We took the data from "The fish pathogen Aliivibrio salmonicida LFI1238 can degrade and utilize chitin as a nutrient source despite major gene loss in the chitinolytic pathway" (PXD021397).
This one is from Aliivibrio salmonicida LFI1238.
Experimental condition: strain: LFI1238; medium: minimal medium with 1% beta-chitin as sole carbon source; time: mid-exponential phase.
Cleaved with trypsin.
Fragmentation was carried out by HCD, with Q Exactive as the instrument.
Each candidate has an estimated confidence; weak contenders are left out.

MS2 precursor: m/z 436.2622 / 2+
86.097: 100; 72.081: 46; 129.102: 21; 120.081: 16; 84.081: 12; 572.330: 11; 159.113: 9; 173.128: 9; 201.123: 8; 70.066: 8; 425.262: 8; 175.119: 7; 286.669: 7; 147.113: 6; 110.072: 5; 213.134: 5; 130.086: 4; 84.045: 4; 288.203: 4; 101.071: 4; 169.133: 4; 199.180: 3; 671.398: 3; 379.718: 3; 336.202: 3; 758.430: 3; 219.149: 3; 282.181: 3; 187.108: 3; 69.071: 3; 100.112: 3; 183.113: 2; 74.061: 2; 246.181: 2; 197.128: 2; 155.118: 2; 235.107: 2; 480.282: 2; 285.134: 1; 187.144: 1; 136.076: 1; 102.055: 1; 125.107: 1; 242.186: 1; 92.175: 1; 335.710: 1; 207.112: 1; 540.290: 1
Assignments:
175.119,y1
288.203,y2
425.262,y3
572.330,y4
286.669,y4^2+
671.398,y5
336.202,y5^2+
758.430,y6
379.718,y6^2+
201.123,b2
183.113,b2-H2O
282.181,b3-H2O
173.128,a2
159.113,SV-CO internal
187.108,SV internal
285.134,FH internal
72.081,immonium V
86.097,immonium L/I
110.072,immonium H
120.081,immonium F
Peptide call: LSVFHLR
Match confidence: high
PTMs: none
Chemical formula: C41H66N12O9
Error: +2.6 ppm
Matched intensity: 71%
Bonds covered: 6 of 6
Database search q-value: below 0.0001
Source protein: Ribonucleoside-diphosphate reductase (nrdA, B6EN43)
Residues: 84-90
Observed mass: 870.510 Da